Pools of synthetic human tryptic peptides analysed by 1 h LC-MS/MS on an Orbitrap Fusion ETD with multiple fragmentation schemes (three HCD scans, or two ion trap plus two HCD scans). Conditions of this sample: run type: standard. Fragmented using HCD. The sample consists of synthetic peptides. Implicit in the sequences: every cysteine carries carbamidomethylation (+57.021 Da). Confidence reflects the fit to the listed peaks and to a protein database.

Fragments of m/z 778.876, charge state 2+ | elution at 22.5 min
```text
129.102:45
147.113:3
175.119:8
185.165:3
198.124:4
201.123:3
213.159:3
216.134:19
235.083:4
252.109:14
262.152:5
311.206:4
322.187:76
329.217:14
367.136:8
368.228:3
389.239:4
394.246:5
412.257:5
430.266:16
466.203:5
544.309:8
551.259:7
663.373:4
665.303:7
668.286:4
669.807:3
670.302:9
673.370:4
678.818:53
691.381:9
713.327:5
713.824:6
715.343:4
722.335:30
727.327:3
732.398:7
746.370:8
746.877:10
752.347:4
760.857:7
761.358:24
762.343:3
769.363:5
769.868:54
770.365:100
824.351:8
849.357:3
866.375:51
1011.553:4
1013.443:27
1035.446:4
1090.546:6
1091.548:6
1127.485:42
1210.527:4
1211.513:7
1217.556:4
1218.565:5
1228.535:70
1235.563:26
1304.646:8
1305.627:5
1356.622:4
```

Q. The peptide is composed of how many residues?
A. 13 residues in total.

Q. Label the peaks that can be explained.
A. 175.119 y1, 322.187 y2, 551.259 y4, 665.303 y5, 866.375 y7, 1013.443 y8, 1127.485 y9, 1228.535 y10, 1356.622 y11, 678.818 y11²⁺, 722.335 y12²⁺, 201.123 b2, 329.217 b3, 430.266 b4, 544.309 b5, 691.381 b6, 1235.563 b11, 1210.527 y10-H2O, 1211.513 y10-NH3, 669.807 y11-H2O²⁺, 670.302 y11-NH3²⁺, 713.327 y12-H2O²⁺, 713.824 y12-NH3²⁺, 311.206 b3-H2O, 412.257 b4-H2O, 673.370 b6-H2O, 1217.556 b11-H2O, 769.868 precursor-H2O²⁺, 770.365 precursor-NH3²⁺, 198.124 internal SK-H2O, 216.134 internal SK, 1218.565 b11-H2O+i

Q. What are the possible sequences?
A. LSKTNFSNNNDFR
Conf.: near certain

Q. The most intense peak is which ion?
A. At m/z 770.365: precursor-NH3²⁺, corresponding to the whole peptide after loss of ammonia.

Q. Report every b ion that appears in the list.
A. b2, b3, b4, b5, b6 and b11.

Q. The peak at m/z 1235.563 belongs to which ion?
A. The signal at m/z 1235.563 is annotated b11: the first 11 residues (LSKTNFSNNND), charge 1+.

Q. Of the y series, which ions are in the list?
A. y1, y2, y4, y5, y7, y8, y9, y10, y11 and y12.